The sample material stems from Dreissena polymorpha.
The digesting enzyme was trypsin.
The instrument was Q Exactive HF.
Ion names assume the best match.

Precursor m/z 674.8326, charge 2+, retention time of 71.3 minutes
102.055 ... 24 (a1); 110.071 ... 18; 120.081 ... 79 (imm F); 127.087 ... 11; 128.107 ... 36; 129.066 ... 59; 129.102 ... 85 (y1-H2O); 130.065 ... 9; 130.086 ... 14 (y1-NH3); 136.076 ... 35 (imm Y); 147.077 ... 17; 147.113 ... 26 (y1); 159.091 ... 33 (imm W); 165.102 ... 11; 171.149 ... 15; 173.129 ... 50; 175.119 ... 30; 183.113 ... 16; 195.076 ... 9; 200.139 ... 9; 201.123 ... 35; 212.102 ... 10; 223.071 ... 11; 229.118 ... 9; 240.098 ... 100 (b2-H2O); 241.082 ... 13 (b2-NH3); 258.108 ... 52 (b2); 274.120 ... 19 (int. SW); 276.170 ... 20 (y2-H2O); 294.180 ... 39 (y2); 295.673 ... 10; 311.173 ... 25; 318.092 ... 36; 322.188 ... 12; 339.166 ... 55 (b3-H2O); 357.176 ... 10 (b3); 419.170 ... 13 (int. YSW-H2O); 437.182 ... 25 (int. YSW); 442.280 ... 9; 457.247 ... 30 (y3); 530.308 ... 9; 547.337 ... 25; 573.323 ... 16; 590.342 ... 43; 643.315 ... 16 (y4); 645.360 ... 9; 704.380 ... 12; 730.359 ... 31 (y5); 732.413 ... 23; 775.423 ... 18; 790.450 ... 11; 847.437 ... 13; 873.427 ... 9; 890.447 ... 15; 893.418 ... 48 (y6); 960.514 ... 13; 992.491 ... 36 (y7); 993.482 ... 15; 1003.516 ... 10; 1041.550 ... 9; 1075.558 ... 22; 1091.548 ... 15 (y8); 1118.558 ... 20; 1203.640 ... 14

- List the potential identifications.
  EQVVYSWYFK
Chance of being right: 0.99

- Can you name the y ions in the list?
  y1, y2, y3, y4, y5, y6, y7 and y8.